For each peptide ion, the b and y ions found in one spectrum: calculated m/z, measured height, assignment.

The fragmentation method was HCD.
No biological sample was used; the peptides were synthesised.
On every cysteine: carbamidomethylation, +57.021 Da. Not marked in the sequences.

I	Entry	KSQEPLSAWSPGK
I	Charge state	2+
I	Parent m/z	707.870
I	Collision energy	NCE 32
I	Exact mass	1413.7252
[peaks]
* m/z: 147.113 | RelativeIntensity: 112 | id: y1
* m/z: 204.134 | RelativeIntensity: 160 | id: y2
* m/z: 216.134 | RelativeIntensity: 57 | id: b2
* m/z: 301.187 | RelativeIntensity: 999 | id: y3
* m/z: 323.171 | RelativeIntensity: 10 | id: y6^2
* m/z: 344.193 | RelativeIntensity: 45 | id: b3
* m/z: 388.219 | RelativeIntensity: 331 | id: y4
* m/z: 423.229 | RelativeIntensity: 6 | id: y8^2
* m/z: 471.756 | RelativeIntensity: 27 | id: y9^2
* m/z: 473.235 | RelativeIntensity: 137 | id: b4
* m/z: 514.264 | RelativeIntensity: 7 | id: b9^2
* m/z: 570.288 | RelativeIntensity: 8 | id: b5
* m/z: 574.298 | RelativeIntensity: 81 | id: y5
* m/z: 600.306 | RelativeIntensity: 6 | id: y11^2
* m/z: 606.306 | RelativeIntensity: 10 | id: b11^2
* m/z: 634.817 | RelativeIntensity: 10 | id: b12^2
* m/z: 643.822 | RelativeIntensity: 5 | id: y12^2
* m/z: 645.336 | RelativeIntensity: 70 | id: y6
* m/z: 683.372 | RelativeIntensity: 41 | id: b6
* m/z: 732.367 | RelativeIntensity: 106 | id: y7
* m/z: 770.404 | RelativeIntensity: 43 | id: b7
* m/z: 841.441 | RelativeIntensity: 103 | id: b8
* m/z: 845.452 | RelativeIntensity: 38 | id: y8
* m/z: 942.504 | RelativeIntensity: 500 | id: y9
* m/z: 1027.521 | RelativeIntensity: 87 | id: b9
* m/z: 1071.547 | RelativeIntensity: 100 | id: y10
* m/z: 1114.553 | RelativeIntensity: 220 | id: b10
* m/z: 1199.605 | RelativeIntensity: 50 | id: y11
* m/z: 1211.605 | RelativeIntensity: 6 | id: b11
* m/z: 1268.627 | RelativeIntensity: 43 | id: b12
* m/z: 1286.638 | RelativeIntensity: 171 | id: y12
$$$$

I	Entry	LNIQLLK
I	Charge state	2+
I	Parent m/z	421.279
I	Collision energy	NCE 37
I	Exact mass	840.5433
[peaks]
* m/z: 147.113 | RelativeIntensity: 823 | id: y1
* m/z: 228.134 | RelativeIntensity: 999 | id: b2
* m/z: 260.197 | RelativeIntensity: 708 | id: y2
* m/z: 341.218 | RelativeIntensity: 198 | id: b3
* m/z: 373.281 | RelativeIntensity: 592 | id: y3
* m/z: 469.277 | RelativeIntensity: 366 | id: b4
* m/z: 501.340 | RelativeIntensity: 310 | id: y4
* m/z: 614.424 | RelativeIntensity: 386 | id: y5
* m/z: 728.466 | RelativeIntensity: 414 | id: y6
$$$$

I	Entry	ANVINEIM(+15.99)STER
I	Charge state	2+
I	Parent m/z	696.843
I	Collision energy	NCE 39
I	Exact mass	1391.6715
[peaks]
* m/z: 175.119 | RelativeIntensity: 205 | id: y1
* m/z: 186.087 | RelativeIntensity: 999 | id: b2
* m/z: 285.156 | RelativeIntensity: 281 | id: b3
* m/z: 304.162 | RelativeIntensity: 31 | id: y2
* m/z: 405.209 | RelativeIntensity: 40 | id: y3
* m/z: 492.241 | RelativeIntensity: 99 | id: y4
* m/z: 639.277 | RelativeIntensity: 73 | id: y5
* m/z: 641.325 | RelativeIntensity: 8 | id: b6
* m/z: 752.361 | RelativeIntensity: 71 | id: y6
* m/z: 881.403 | RelativeIntensity: 52 | id: y7
* m/z: 995.446 | RelativeIntensity: 135 | id: y8
* m/z: 1108.530 | RelativeIntensity: 49 | id: y9
* m/z: 1218.567 | RelativeIntensity: 8 | id: b11
$$$$

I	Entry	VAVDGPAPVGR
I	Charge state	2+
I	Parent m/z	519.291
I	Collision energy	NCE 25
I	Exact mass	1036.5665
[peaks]
* m/z: 171.113 | RelativeIntensity: 801 | id: b2
* m/z: 175.119 | RelativeIntensity: 35 | id: y1
* m/z: 232.140 | RelativeIntensity: 78 | id: y2
* m/z: 270.181 | RelativeIntensity: 241 | id: b3
* m/z: 298.679 | RelativeIntensity: 68 | id: y6^2
* m/z: 327.190 | RelativeIntensity: 149 | id: y7^2
* m/z: 384.704 | RelativeIntensity: 43 | id: y8^2
* m/z: 385.208 | RelativeIntensity: 299 | id: b4
* m/z: 428.262 | RelativeIntensity: 307 | id: y4
* m/z: 434.238 | RelativeIntensity: 412 | id: y9^2
* m/z: 442.230 | RelativeIntensity: 134 | id: b5
* m/z: 469.756 | RelativeIntensity: 152 | id: y10^2
* m/z: 499.299 | RelativeIntensity: 38 | id: y5
* m/z: 596.352 | RelativeIntensity: 602 | id: y6
* m/z: 610.320 | RelativeIntensity: 45 | id: b7
* m/z: 653.373 | RelativeIntensity: 724 | id: y7
* m/z: 707.372 | RelativeIntensity: 19 | id: b8
* m/z: 768.400 | RelativeIntensity: 999 | id: y8
* m/z: 867.468 | RelativeIntensity: 330 | id: y9
* m/z: 938.505 | RelativeIntensity: 104 | id: y10
$$$$

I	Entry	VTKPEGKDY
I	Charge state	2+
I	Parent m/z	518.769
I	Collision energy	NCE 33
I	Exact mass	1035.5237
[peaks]
* m/z: 182.081 | RelativeIntensity: 65 | id: y1
* m/z: 201.123 | RelativeIntensity: 95 | id: b2
* m/z: 297.108 | RelativeIntensity: 64 | id: y2
* m/z: 329.218 | RelativeIntensity: 16 | id: b3
* m/z: 354.664 | RelativeIntensity: 61 | id: y6^2
* m/z: 418.711 | RelativeIntensity: 246 | id: y7^2
* m/z: 425.203 | RelativeIntensity: 30 | id: y3
* m/z: 426.271 | RelativeIntensity: 10 | id: b4
* m/z: 428.232 | RelativeIntensity: 61 | id: b8^2
* m/z: 469.235 | RelativeIntensity: 71 | id: y8^2
* m/z: 482.225 | RelativeIntensity: 152 | id: y4
* m/z: 555.314 | RelativeIntensity: 8 | id: b5
* m/z: 611.267 | RelativeIntensity: 45 | id: y5
* m/z: 708.320 | RelativeIntensity: 999 | id: y6
* m/z: 740.430 | RelativeIntensity: 33 | id: b7
* m/z: 836.415 | RelativeIntensity: 196 | id: y7
* m/z: 855.457 | RelativeIntensity: 17 | id: b8
* m/z: 937.463 | RelativeIntensity: 102 | id: y8
$$$$

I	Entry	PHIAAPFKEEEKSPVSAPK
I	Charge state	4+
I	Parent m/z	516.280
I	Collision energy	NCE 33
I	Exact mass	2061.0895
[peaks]
* m/z: 147.113 | RelativeIntensity: 343 | id: y1
* m/z: 235.119 | RelativeIntensity: 999 | id: b2
* m/z: 244.166 | RelativeIntensity: 669 | id: y2
* m/z: 245.642 | RelativeIntensity: 43 | id: b5^2
* m/z: 294.169 | RelativeIntensity: 73 | id: b6^2
* m/z: 299.682 | RelativeIntensity: 561 | id: y6^2
* m/z: 315.203 | RelativeIntensity: 151 | id: y3
* m/z: 343.198 | RelativeIntensity: 127 | id: y7^2
* m/z: 348.203 | RelativeIntensity: 222 | id: b3
* m/z: 402.235 | RelativeIntensity: 465 | id: y4
* m/z: 419.240 | RelativeIntensity: 141 | id: b4
* m/z: 488.921 | RelativeIntensity: 118 | id: b13^3
* m/z: 490.277 | RelativeIntensity: 477 | id: b5
* m/z: 521.272 | RelativeIntensity: 54 | id: b14^3
* m/z: 524.947 | RelativeIntensity: 198 | id: y14^3
* m/z: 548.626 | RelativeIntensity: 82 | id: y15^3
* m/z: 598.356 | RelativeIntensity: 559 | id: y6
* m/z: 600.809 | RelativeIntensity: 136 | id: y11^2
* m/z: 610.000 | RelativeIntensity: 72 | id: y17^3
* m/z: 625.314 | RelativeIntensity: 169 | id: b11^2
* m/z: 655.686 | RelativeIntensity: 122 | id: y18^3
* m/z: 664.856 | RelativeIntensity: 103 | id: y12^2
* m/z: 689.362 | RelativeIntensity: 155 | id: b12^2
* m/z: 732.878 | RelativeIntensity: 97 | id: b13^2
* m/z: 734.398 | RelativeIntensity: 142 | id: b7
* m/z: 738.391 | RelativeIntensity: 93 | id: y13^2
* m/z: 786.917 | RelativeIntensity: 215 | id: y14^2
* m/z: 822.436 | RelativeIntensity: 98 | id: y15^2
* m/z: 857.954 | RelativeIntensity: 95 | id: y16^2
$$$$

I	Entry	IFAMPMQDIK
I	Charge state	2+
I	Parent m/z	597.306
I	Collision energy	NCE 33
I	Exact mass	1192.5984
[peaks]
* m/z: 147.113 | RelativeIntensity: 147 | id: y1
* m/z: 260.197 | RelativeIntensity: 118 | id: y2
* m/z: 261.160 | RelativeIntensity: 806 | id: b2
* m/z: 332.197 | RelativeIntensity: 661 | id: b3
* m/z: 366.191 | RelativeIntensity: 74 | id: y6^2
* m/z: 375.224 | RelativeIntensity: 74 | id: y3
* m/z: 431.712 | RelativeIntensity: 28 | id: y7^2
* m/z: 463.237 | RelativeIntensity: 6 | id: b4
* m/z: 467.230 | RelativeIntensity: 32 | id: y8^2
* m/z: 503.282 | RelativeIntensity: 101 | id: y4
* m/z: 540.764 | RelativeIntensity: 46 | id: y9^2
* m/z: 634.323 | RelativeIntensity: 60 | id: y5
* m/z: 731.376 | RelativeIntensity: 999 | id: y6
* m/z: 862.416 | RelativeIntensity: 201 | id: y7
* m/z: 933.453 | RelativeIntensity: 632 | id: y8
* m/z: 1080.522 | RelativeIntensity: 142 | id: y9
$$$$